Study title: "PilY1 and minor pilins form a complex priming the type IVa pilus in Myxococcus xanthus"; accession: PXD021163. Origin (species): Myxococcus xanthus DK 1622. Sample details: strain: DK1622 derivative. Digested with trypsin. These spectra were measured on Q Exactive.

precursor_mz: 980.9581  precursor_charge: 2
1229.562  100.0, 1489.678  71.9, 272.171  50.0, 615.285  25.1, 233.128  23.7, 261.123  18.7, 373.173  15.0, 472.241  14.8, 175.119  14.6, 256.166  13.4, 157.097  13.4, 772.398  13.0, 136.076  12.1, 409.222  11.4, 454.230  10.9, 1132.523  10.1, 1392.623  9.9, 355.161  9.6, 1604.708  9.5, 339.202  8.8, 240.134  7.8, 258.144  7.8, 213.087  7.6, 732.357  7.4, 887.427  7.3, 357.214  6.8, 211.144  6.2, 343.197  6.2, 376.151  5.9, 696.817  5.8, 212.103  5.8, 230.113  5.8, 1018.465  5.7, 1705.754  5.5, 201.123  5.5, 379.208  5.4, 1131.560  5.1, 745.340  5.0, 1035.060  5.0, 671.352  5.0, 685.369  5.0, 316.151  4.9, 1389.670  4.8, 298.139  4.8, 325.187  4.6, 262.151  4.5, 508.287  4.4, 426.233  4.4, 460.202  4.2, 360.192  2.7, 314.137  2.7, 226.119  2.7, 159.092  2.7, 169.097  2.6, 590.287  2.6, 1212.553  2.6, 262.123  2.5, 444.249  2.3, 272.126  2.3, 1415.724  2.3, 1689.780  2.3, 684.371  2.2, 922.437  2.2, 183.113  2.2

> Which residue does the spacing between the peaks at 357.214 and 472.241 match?
With a residue mass of 115.027, aspartate (D) matches the gap of 115.027.

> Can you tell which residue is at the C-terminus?
It is arginine (R).

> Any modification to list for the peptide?
Negative.

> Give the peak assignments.
1229.562 y10+
1489.678 y12+
615.285 y10++
233.128 internal-PY-CO
261.123 internal-PY
373.173 internal-GVTD
472.241 b5+
175.119 y1+
256.166 b3+
157.097 b2+
772.398 y6+
136.076 imm Y
409.222 y3+
454.230 b5-H2O+
1392.623 y11+
1604.708 y13+
339.202 b4-H2O+
240.134 internal-GVT-H2O
258.144 internal-GVT
213.087 internal-DP
732.357 b7+
887.427 y7+
357.214 b4+
376.151 internal-DPY
696.817 y11++
212.103 internal-PN
1018.465 y8+
1705.754 y14+
201.123 internal-VT
745.340 y12++
671.352 y5+
316.151 internal-VTD
298.139 internal-VTD-H2O
262.151 y2+
508.287 y4+
314.137 internal-TDP
444.249 a5+
183.113 internal-VT-H2O

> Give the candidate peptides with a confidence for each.
VGVTDPYPNMDTYVFSR
Match confidence: 0.99
Also possible: none